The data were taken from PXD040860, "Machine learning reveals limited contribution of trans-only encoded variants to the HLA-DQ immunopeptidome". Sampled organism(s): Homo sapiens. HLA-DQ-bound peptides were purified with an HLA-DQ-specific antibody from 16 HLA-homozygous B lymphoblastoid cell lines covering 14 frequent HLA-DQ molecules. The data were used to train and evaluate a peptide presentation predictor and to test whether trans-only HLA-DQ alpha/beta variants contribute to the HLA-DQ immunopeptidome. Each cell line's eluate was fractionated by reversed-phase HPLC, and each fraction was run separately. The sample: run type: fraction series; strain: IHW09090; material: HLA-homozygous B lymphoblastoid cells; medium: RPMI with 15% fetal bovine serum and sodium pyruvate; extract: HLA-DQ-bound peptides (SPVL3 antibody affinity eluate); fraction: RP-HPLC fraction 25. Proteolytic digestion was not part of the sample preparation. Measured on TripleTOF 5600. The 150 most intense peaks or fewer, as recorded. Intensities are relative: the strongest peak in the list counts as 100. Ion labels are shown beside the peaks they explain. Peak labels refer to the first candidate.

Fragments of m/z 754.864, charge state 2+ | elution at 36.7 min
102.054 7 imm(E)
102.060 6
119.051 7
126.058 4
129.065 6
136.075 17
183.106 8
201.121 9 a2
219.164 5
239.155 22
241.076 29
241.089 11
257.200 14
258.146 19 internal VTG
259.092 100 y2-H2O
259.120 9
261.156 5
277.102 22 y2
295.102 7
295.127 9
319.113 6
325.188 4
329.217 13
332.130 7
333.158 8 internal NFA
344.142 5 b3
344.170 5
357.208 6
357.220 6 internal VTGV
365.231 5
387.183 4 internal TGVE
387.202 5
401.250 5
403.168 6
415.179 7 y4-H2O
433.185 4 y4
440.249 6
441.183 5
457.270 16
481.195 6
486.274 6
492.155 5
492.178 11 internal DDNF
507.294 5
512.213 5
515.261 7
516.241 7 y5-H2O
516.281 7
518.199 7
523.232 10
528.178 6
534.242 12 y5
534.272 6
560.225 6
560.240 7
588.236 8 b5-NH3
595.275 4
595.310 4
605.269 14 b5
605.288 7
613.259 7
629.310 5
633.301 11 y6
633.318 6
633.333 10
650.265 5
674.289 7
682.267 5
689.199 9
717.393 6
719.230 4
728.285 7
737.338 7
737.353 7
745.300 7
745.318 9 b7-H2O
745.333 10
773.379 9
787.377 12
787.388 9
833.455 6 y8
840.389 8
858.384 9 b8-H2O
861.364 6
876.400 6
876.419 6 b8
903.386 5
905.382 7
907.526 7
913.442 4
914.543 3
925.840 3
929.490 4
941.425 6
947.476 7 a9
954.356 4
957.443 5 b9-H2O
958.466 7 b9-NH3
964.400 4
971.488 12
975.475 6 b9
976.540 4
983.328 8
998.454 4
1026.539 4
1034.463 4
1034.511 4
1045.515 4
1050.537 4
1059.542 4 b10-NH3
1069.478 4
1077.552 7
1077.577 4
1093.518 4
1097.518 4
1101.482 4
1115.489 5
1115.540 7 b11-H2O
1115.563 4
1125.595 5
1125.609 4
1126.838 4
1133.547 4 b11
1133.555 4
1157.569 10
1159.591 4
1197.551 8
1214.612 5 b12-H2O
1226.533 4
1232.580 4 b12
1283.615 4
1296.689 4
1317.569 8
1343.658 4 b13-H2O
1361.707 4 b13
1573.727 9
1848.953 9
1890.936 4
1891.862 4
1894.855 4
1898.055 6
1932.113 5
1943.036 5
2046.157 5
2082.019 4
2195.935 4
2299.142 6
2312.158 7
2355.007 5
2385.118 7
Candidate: LDDNFASIVTGVEE 90%
Molecular formula: C65H101N15O26
Theoretical neutral mass: 1507.7042 Da
Explained intensity: 31%
Backbone bonds with an ion: 9 of 13
Order not fixed by the main ion series: L1-D3, N4-F5, S7-I8